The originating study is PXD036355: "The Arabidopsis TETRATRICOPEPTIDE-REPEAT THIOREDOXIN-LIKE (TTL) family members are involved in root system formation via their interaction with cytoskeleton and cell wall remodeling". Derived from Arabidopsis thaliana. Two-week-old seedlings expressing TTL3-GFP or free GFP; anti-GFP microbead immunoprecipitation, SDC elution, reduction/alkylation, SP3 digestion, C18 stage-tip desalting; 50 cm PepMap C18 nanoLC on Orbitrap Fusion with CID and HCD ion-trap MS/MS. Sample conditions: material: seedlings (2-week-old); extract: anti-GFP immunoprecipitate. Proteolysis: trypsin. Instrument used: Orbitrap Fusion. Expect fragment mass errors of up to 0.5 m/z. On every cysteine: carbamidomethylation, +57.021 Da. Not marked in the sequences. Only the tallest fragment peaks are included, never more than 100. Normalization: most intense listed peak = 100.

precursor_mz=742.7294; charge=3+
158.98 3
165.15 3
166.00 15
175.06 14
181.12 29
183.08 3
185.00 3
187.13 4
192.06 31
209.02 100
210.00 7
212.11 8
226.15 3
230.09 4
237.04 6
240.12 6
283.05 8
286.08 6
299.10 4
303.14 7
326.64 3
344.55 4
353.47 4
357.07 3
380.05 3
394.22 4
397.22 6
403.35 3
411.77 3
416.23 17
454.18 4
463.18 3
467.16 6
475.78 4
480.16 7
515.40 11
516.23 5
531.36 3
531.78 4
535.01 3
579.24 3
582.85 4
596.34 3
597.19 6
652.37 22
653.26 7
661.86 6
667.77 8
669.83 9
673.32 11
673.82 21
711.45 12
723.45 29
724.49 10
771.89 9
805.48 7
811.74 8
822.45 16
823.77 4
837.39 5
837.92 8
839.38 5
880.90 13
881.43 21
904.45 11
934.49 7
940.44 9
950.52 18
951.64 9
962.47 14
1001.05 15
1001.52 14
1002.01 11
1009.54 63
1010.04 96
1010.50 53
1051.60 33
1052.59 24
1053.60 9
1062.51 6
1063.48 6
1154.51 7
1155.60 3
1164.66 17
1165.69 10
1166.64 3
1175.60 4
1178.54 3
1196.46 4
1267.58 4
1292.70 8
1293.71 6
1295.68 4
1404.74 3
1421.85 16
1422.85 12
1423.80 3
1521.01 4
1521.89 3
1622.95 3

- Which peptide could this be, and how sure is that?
  AHPNANTVEQLTQVAHVLQR
Reliability: 0.99

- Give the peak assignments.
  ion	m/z
y1	175.06
a2	181.12
b2-NH3	192.06
b2	209.02
y2-NH3	286.08
y2	303.14
y5++	326.64
y7++	411.77
y3	416.23
a5	463.18
y8++	475.78
y4	515.40
y4 M+1	516.23
b10++	531.78
y10++	582.85
y5	652.37
y5 M+1	653.26
y18+++	673.32
y12++	711.45
y6	723.45
y6 M+1	724.49
y7	822.45
y16++	904.45
b9	934.49
y8	950.52
y8 M+1	951.64
b18++	962.47
y18++	1010.04
y9	1051.60
y9 M+1	1052.59
b10	1062.51
y10	1164.66
y10 M+1	1165.69
b11	1175.60
y11	1292.70
y11 M+1	1293.71
y12	1421.85
y12 M+1	1422.85

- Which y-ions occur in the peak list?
  y1, y2, y3, y4, y5, y6, y7, y8, y9, y10, y11, y12, y16 and y18.

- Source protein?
  GDSL esterase/lipase At3g14220 (At3g14220, Q9LJP2), residues 166 to 185; the same sequence is also encoded elsewhere (other genes: 4).

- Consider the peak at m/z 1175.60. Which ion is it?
  m/z 1175.60 is identified as b11, representing the first 11 residues (AHPNANTVEQL), charge 1+.